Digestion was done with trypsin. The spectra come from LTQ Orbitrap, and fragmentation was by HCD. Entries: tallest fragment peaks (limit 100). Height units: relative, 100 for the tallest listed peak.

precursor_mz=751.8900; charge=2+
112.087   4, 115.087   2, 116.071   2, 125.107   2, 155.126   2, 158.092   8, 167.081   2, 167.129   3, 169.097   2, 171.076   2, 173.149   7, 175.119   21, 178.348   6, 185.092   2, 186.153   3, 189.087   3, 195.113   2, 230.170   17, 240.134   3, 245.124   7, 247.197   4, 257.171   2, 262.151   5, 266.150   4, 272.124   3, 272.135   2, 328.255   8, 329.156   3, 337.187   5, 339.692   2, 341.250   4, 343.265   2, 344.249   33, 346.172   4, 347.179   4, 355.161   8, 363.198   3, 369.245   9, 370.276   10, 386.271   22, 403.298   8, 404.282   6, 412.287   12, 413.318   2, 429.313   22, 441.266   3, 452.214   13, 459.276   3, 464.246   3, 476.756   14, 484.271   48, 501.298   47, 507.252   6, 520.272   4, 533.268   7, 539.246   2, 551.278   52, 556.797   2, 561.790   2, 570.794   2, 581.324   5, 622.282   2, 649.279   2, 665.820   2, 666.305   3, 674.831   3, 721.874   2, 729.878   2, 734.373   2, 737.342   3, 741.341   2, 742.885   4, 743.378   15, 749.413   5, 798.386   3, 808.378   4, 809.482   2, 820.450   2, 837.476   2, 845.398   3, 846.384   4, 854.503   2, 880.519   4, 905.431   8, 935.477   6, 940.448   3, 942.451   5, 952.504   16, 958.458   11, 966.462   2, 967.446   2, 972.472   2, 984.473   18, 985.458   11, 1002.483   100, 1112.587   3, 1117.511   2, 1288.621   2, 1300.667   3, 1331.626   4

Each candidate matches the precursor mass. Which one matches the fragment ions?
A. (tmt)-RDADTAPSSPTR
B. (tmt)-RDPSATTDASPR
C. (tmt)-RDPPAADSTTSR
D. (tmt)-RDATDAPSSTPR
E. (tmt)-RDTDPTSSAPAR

Option C, (tmt)-RDPPAADSTTSR. Count the b and y ions that match: 5 for A, 6 for B, 18 for C, 5 for D and 5 for E.

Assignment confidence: 0.99
Labelled peaks: y1 +R (175.119) | y2 +S (262.151) | y3 +T (363.198) | y4 +T (464.246) | y5 +S (551.278) | y6 +D (666.305) | y7 +A (737.342) | y8 +A (808.378) | y9 +P (905.431) | y10 +P (1002.483) | y11 +D (1117.511) | b1 +(tmt)-R (386.271) | b2 +D (501.298) | b6 (837.476) | b7 +D (952.504) | b7^2 (476.756) | b8^2 +S (520.272) | b9^2 +T (570.794) | y1-NH3 (158.092) | y2-NH3 (245.124) | y3-NH3 (346.172) | y5-H2O (533.268) | y6-NH3 (649.279) | y10-H2O (984.473) | y10-NH3 (985.458) | b2-NH3 (484.271) | b3-NH3 (581.324) | b5-NH3 (749.413) | b6-NH3 (820.450) | b7-NH3 (935.477) | b9-H2O^2 (561.790) | a6 (809.482) | parent-H2O^2 (742.885) | parent-NH3^2 (743.378) | int PA (169.097) | int ST-H2O (171.076) | int ST (189.087) | int PP (195.113) | int PAA (240.134) | int PPA (266.150) | int PPAA (337.187) | int PAAD (355.161) | int PPAAD (452.214) | int PPAADS (539.246) | imm. R-NH3 (112.087) | whole tag (230.170)